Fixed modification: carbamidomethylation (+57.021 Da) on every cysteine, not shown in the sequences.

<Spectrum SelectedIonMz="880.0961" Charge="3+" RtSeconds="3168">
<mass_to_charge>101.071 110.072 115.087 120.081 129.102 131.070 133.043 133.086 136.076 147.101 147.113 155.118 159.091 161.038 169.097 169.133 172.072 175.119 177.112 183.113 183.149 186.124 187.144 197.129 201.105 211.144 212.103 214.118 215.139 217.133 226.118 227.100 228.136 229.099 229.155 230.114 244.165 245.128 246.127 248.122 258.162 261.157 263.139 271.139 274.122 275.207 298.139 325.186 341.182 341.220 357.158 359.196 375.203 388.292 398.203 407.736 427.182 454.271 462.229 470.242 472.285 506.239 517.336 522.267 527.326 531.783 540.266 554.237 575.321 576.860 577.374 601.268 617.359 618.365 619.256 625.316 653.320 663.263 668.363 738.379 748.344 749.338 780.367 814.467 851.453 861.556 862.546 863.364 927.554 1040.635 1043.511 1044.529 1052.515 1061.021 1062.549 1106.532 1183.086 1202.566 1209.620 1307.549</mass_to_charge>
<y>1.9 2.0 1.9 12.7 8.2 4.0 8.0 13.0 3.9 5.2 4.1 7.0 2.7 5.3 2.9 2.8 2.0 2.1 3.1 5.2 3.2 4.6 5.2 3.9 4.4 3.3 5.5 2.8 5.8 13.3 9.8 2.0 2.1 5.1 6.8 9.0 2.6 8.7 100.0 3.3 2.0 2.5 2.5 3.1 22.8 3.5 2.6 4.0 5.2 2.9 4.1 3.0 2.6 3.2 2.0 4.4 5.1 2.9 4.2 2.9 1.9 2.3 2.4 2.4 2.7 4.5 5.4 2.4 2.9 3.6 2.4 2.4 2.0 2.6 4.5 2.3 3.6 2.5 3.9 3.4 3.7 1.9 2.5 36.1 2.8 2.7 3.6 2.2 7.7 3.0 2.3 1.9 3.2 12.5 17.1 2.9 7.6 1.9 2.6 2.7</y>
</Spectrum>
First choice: CIPFPQMFDSCNTLLPAEELKK
Estimated confidence: 0.90
Calculated monoisotopic mass: 2637.2641 Da
Bond coverage: 9 of 21
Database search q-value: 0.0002
Observed mass: 2637.266 Da
Order not shown by the fragments: C1-I2, P3-F4, P5-T13, P16-E18
Labelled peaks:
- y1 +K, 147.113
- y2 +K, 275.207
- y3 +L, 388.292
- y4 +E, 517.336
- y7 +PAE, 814.467
- y7++, 407.736
- y8 +L, 927.554
- y9 +L, 1040.635
- y18++, 1061.021
- y20++ +PF, 1183.086
- b2 +CI, 274.122
- y1-H2O, 129.102
- y18-NH3++, 1052.515
- a1, 133.043
- a2, 246.127
- internal PA, 169.097
- internal IP-CO, 183.149
- internal TL-CO, 187.144
- internal TL-H2O, 197.129
- internal IP, 211.144
- internal TL, 215.139
- internal PF-CO, 217.133
- internal PQ, 226.118
- internal PF, 245.128
- internal PAE, 298.139
- internal PQM, 357.158
- internal PAEE, 427.182
- internal PFPQ, 470.242
- internal PAEEL, 540.266
- internal PQMFD, 619.256
- internal PAEELK, 668.363
- internal PFPQMF, 748.344
- immonium Q, 101.071
- immonium F, 120.081

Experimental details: The biological source of the sample is Arabidopsis thaliana. Protease: trypsin. The fragmentation method was HCD, and the measurements were made on LTQ.